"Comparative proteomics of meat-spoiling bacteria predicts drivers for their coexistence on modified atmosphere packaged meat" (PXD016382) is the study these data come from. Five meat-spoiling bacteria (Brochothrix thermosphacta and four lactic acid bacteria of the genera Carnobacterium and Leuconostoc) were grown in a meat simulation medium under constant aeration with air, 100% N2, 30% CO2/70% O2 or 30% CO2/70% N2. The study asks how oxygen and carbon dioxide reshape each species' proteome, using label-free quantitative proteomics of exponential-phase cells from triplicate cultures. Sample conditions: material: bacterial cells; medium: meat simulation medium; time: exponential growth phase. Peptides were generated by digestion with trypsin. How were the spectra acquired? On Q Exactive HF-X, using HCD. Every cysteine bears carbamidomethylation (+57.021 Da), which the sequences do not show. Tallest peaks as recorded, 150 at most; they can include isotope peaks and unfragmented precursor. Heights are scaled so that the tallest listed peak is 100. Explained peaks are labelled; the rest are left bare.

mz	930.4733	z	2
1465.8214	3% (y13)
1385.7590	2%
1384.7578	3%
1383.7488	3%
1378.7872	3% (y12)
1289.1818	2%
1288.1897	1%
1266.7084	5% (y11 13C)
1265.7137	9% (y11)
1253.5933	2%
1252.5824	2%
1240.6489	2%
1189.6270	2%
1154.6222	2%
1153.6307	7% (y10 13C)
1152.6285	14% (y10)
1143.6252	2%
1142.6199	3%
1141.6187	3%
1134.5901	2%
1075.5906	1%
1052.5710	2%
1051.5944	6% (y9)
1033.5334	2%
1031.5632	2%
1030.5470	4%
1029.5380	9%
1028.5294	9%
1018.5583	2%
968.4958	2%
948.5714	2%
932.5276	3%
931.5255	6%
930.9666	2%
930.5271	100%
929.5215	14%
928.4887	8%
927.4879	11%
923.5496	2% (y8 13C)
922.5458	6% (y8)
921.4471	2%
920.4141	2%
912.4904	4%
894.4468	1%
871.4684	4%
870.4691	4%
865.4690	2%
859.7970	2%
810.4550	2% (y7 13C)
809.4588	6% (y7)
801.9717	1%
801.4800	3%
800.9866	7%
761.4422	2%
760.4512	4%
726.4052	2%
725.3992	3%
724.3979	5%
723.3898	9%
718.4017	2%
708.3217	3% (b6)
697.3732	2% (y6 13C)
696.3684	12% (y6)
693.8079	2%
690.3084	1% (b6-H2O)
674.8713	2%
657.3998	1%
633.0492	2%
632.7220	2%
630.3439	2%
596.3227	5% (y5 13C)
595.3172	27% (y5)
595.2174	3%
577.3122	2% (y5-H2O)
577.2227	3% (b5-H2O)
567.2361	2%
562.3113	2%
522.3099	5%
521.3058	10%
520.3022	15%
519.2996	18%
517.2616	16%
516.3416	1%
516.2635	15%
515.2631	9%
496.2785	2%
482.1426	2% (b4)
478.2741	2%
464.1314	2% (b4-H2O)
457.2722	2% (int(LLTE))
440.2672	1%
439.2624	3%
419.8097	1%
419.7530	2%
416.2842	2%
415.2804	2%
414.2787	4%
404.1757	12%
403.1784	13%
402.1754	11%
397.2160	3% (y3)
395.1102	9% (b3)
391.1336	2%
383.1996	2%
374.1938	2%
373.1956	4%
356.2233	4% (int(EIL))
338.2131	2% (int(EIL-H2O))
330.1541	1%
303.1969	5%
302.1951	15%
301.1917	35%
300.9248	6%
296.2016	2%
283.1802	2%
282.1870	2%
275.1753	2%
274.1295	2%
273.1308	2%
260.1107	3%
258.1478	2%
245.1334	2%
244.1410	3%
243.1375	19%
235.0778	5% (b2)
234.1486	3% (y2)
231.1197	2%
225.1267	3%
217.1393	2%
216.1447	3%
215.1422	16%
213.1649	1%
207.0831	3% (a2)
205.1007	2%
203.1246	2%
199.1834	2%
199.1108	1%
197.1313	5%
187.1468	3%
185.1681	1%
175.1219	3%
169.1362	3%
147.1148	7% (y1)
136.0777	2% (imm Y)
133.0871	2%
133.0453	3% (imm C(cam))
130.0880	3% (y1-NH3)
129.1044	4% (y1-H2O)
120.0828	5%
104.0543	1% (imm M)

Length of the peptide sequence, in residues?
16 residues.

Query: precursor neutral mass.
It is 1858.932 Da, since (m/z − 1.00728) × 2 gives that value.

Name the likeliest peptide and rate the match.
M[Oxidation]SCSLLTEILTPTYSK
ID confidence: 0.99

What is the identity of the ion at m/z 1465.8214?
m/z 1465.8214, ion y13, the last 13 residues (SLLTEILTPTYSK), charge 1+.